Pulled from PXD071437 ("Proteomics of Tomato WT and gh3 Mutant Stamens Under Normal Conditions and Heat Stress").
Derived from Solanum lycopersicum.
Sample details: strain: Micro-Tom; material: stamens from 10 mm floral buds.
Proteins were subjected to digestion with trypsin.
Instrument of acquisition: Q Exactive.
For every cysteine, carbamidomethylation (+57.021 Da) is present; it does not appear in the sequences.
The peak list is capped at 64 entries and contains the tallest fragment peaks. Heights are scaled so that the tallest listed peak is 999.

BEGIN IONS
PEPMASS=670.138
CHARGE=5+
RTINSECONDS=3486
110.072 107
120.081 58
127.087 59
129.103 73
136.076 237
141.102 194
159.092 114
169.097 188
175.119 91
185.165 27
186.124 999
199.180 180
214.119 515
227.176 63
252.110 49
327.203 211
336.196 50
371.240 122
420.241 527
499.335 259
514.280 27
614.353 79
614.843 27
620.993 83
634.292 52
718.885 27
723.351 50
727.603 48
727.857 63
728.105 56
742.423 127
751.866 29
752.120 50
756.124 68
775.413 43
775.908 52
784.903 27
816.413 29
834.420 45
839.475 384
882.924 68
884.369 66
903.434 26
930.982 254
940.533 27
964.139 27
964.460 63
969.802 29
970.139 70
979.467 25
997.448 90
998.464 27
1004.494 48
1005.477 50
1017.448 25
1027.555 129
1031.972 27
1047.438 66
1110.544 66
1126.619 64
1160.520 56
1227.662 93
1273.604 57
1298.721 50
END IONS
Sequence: NVIIWGNHSSSQYPDVNHATVSTPAGDKPVR - secure
PTMs: none | Calculated monoisotopic mass: 3345.6491 Da | Matched intensity: 78% | Bond coverage: 16 of 30 | Protein: Malate dehydrogenase (A0A3Q7I7B3) | Organism: Solanum lycopersicum | Observed mass: 3345.654 Da | Order not shown by the fragments: N1-V2, W5-Y13, P14-V16, N17-H18, G26-D27, P29-V30
Matched peaks: immonium H 110.072; immonium Y 136.076; internal-PA-28 141.102; immonium W 159.092; internal-PA 169.097; y1 175.119; y3^2 186.124; internal-II-28 199.180; b2 214.119; internal-II 227.176; internal-NH 252.110; b3 327.203; y6^2 336.196; y3 371.240; y8^2 420.241; y4 499.335; y10^2 514.280; y18^3 620.993; internal-PDVNHA 634.292; y7 742.423; y15^2 775.413; y15^2 iso1 775.908; y8 839.475; y18^2 930.982; y9 940.533; y27^3 969.802; y27^3 iso1 970.139; b9-17 1004.494; y10 1027.555; y11 1126.619; y12 1227.662; y13 1298.721